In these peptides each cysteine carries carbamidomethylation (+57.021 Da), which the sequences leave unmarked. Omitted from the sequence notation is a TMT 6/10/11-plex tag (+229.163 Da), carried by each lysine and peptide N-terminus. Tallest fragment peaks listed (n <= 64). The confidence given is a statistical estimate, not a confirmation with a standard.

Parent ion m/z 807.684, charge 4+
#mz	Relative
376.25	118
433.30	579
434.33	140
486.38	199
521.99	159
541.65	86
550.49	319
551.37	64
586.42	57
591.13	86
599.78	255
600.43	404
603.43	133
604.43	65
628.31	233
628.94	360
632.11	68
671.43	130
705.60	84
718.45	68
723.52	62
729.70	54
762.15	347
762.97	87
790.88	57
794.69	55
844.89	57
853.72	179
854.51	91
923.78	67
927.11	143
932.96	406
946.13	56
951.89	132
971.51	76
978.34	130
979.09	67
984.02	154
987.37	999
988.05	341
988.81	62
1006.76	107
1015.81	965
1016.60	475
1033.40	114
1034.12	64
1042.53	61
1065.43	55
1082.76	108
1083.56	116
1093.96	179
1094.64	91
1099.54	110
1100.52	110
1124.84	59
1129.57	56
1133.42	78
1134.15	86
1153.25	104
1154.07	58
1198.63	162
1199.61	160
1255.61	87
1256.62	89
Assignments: y18++ 987.37 | y19++ 1015.81 | y2 433.30 | b14++ 762.15 | b9++ 550.49 | y15++ 853.72 | y21++ 1093.96 | b10 1198.63 | b8++ 521.99 | y2 13C 434.33 | y4 603.43 | b4 671.43 | y1 376.25 | b19++ 1033.40 | b9 1099.54 | b20++ 1082.76 | y19-H2O++ 1006.76 | b11 or b24++ 1255.61 | b13++ 705.60 | b21++ 1133.42 | b7 971.51 | y5 718.45 | y11++ 632.11 | y4 13C 604.43 | b8 1042.53 | y4-NH3 586.42 | y20++ 1065.43
Putative peptide: VWGVGNEAGVGPGLGEWAVVTGSTDGIGK - fairly high, 90%
Modified residues: only the fixed ones; Calculated monoisotopic mass: 3226.7028 Da; Intensity explained: 52%; Bond coverage: 16 of 28; Measured neutral mass: 3226.707 Da

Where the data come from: Organism of origin: Homo sapiens. The sample: fraction: 18. Cleaved with trypsin. Precursors were fragmented using CID; instrument: Orbitrap Fusion Lumos. Fragments were measured at unit resolution, so match them within 0.5 m/z.